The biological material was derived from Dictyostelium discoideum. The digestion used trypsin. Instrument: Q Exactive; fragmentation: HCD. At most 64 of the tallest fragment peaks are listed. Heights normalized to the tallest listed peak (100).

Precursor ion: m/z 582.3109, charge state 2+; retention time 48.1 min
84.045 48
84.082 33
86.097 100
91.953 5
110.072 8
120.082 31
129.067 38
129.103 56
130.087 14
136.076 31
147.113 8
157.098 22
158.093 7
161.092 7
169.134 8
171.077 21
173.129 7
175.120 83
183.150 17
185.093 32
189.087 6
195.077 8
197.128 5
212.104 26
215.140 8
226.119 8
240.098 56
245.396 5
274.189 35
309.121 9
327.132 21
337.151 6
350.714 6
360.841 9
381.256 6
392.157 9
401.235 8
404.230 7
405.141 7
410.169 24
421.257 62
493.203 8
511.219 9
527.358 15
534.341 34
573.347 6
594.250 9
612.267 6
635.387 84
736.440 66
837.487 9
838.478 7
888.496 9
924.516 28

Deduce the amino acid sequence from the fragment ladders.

Precursor m/z = 582.3109, charge = 2+, neutral mass = 1162.607 Da.

y series | from C-terminus | start H2O + H+ (19.018):
y1 175.120: +156.102 = R
y2 274.189: +99.069 = V
y3 421.257: +147.068 = F
y4 534.341: +113.084 = L/I
y5 635.387: +101.046 = T
y6 736.440: +101.053 = T
y7 837.487: +101.047 = T
y8 924.516: +87.029 = S
Delta (MH+ - last y): 239.10 = an unread stretch

b ladder as read from the N-terminus, with a proton (1.007) as the base:
b(n) 240.098: +239.091 = an unread stretch
b(n) 327.132: +87.034 = S

The steps fix [gap 239.091]STTTLFVR, where a mass stands for residues that they leave open. Any L could be I.

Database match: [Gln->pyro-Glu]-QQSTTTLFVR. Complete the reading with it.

Gap 239.091 -> [Gln->pyro-Glu]-QQ (239.091)
Total: 1162.598 Da calculated, 1162.607 Da from the precursor.

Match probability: 99%
Peak annotations: imm(L/I) at 86.10, y5 at 635.39, y1 at 175.12, y6 at 736.44, y3 at 421.26, b2 at 240.10, a1 at 84.05, y2 at 274.19, y4 at 534.34, imm(F) at 120.08, y8 at 924.52, a2 at 212.10, b4-H2O at 410.17, int. ST-H2O at 171.08, b3 at 327.13, b5-H2O at 511.22, b3-H2O at 309.12, y7 at 837.49, int. TL at 215.14, y3-NH3 at 404.23, int. ST-CO at 161.09, y1-NH3 at 158.09, b6-H2O at 612.27, int. ST at 189.09, int. TL-H2O at 197.13